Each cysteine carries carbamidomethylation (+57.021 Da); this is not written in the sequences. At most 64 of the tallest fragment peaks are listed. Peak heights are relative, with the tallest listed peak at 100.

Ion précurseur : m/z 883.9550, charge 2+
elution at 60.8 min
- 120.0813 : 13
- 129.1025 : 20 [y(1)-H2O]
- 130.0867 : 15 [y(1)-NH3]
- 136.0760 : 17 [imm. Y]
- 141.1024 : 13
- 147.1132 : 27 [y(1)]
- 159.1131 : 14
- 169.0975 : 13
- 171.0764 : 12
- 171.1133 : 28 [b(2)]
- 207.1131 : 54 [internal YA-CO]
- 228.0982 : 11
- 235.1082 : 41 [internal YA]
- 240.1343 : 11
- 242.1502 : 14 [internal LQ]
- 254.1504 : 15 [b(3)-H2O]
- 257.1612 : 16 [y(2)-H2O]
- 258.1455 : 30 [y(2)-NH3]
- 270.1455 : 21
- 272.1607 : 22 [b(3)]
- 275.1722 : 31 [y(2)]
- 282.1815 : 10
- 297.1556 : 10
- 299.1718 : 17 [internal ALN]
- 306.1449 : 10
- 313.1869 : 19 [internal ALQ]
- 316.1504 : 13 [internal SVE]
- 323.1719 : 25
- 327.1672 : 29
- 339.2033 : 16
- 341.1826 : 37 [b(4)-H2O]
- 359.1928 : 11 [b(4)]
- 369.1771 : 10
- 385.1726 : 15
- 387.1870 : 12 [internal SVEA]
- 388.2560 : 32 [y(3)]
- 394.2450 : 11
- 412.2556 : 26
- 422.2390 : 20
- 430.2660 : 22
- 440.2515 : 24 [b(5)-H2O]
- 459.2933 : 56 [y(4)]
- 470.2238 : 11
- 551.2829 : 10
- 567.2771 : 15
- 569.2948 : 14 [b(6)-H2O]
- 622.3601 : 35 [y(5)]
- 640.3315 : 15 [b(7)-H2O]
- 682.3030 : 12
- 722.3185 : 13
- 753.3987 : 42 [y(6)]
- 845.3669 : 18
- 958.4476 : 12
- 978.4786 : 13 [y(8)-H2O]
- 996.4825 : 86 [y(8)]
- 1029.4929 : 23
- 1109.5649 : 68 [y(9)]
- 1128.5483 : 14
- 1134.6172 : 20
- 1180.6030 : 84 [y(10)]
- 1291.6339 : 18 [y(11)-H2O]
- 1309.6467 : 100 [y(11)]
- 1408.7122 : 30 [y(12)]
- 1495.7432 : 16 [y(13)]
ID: LGTSVEALNEMYALQK - 0.99
Formula: C77H127N19O26S
Theoretical neutral mass: 1765.8920 Da
Matched intensity: 70%
Measured neutral mass: 1765.895 Da
Residues the ladder does not order: L1-G2, N9-E10

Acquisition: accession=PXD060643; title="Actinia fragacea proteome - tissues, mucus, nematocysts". In terms of species, the sample is from Actinia fragacea. Sample details: extract: SDT buffer protein extract, trypsin digest. The proteins were cleaved with trypsin. Spectra from Q Exactive HF, fragmentation method HCD.